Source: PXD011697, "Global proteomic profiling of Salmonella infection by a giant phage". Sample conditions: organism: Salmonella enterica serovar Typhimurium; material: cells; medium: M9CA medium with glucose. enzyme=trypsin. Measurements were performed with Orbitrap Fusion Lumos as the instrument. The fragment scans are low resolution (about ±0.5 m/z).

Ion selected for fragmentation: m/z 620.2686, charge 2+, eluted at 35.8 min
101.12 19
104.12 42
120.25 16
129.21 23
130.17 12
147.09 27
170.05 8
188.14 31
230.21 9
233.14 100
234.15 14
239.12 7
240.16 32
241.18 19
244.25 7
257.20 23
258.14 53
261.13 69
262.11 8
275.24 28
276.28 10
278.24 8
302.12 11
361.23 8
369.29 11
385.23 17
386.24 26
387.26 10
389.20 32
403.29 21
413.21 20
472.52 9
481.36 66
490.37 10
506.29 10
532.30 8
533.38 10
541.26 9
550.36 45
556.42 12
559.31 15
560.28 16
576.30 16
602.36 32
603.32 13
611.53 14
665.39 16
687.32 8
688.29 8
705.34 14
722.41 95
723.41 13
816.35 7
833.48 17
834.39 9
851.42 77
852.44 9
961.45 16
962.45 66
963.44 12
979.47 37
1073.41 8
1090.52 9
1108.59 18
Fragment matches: 147.09 is y1 +K | 275.24 is y2 +Q | 403.29 is y3 +Q | 550.36 is y4 +F | 665.39 is y5 +D | 722.41 is y6 +G | 851.42 is y7 +E | 979.47 is y8 +Q | 1108.59 is y9 +E | 261.13 is b2 +ME | 389.20 is b3 +Q | 257.20 is y2-H2O | 385.23 is y3-H2O | 386.24 is y3-NH3 | 532.30 is y4-H2O | 533.38 is y4-NH3 | 705.34 is y6-NH3 | 833.48 is y7-H2O | 961.45 is y8-H2O | 962.45 is y8-NH3 | 1090.52 is y9-H2O | 233.14 is a2 | 361.23 is a3 | 490.37 is y8 2+ or a4 | 611.53 is precursor-H2O 2+ | 120.25 is F immonium | 387.26 is y3-NH3 isotope | 723.41 is y6 isotope | 852.44 is y7 isotope | 963.44 is y8-NH3 isotope
Putative peptide: MEQEGDFQQK
Assignment confidence: confident, 99%
Alternatives: nothing close
Modified residues: none; Molecular formula: C51H78N14O20S; Backbone bonds with an ion: 9 of 9